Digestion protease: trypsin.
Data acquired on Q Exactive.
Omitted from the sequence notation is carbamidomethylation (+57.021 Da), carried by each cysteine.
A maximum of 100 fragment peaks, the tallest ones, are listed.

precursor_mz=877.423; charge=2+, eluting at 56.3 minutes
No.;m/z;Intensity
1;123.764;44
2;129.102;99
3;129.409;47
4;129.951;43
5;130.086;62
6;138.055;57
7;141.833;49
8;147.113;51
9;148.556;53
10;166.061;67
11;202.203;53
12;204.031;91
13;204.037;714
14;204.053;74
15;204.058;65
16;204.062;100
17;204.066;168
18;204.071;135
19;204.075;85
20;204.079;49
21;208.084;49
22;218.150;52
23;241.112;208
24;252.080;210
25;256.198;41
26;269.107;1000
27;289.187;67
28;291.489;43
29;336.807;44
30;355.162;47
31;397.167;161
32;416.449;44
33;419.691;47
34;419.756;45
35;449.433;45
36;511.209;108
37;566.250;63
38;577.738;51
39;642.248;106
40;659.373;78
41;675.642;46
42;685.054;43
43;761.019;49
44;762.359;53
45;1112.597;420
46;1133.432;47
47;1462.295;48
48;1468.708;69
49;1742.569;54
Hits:
1. MHQNMPQEVLQEAAK, near certain, 99%
Modifications: none
Molecular formula: C73H120N22O24S2
Monoisotopic mass: 1752.8287 Da
Backbone bonds with an ion: 8 of 14
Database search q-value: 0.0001
Residues the ladder does not order: M1-H2, P6-V9, L10-E12
Annotated peaks: 269.11 = b2; 1112.60 = y10; 241.11 = a2; 397.17 = b3; 511.21 = b4; 642.25 = b5; 129.10 = y1-H2O; 659.37 = y6; 1468.71 = y13-NH3; 289.19 = y3; 130.09 = y1-NH3; 218.15 = y2; 147.11 = y1; 355.16 = int. PQE